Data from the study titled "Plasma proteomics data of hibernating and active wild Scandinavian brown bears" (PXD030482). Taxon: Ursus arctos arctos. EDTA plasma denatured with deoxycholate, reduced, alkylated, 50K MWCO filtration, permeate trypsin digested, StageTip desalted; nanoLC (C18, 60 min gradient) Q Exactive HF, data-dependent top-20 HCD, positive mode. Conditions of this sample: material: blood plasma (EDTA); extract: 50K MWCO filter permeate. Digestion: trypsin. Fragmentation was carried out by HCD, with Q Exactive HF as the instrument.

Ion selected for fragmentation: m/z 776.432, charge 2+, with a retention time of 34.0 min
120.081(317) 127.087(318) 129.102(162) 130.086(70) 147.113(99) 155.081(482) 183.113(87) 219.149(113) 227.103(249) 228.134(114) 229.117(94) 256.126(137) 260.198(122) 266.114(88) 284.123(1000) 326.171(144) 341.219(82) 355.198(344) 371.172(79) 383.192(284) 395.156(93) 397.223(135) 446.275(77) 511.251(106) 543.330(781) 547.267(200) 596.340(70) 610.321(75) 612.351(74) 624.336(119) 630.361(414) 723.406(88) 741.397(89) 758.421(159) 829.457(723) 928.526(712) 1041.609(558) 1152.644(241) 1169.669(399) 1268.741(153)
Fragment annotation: y1+ +K (147.113), y2+ +L (260.198), y3+ +W (446.275), y4+ +P (543.330), y5+ +S (630.361), y6+ +Q (758.421), y7+ +A (829.457), y8+ +V (928.526), y9+ +L (1041.609), y10+ +Q (1169.669), y11+ +V (1268.741), b2+ +GP (155.081), b3+ +E (284.123), b4+ +V (383.192), b5+ +Q (511.251), b6+ +L (624.336), b7+ +V (723.406), y1-H2O+ (129.102), y1-NH3+ (130.086), y5-H2O+ (612.351), y6-NH3+ (741.397), y10-NH3+ (1152.644), b3-H2O+ (266.114), a2+ (127.087), a4+ (355.198), a6+ (596.340), internal PE (227.103), internal VQ (228.134), internal EV (229.117), internal PEV (326.171), internal VQL (341.219), internal SPW (371.172), internal PWL (397.223)
Ranking:
- GPEVQLVAQSPWLK, probability 0.99
Mods: none; Theoretical neutral mass: 1550.8457 Da; Explained intensity: 89%; Bond coverage: 12 of 13; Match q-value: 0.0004; Neutral mass: 1550.849 Da; Residues whose order the peaks leave open: G1-P2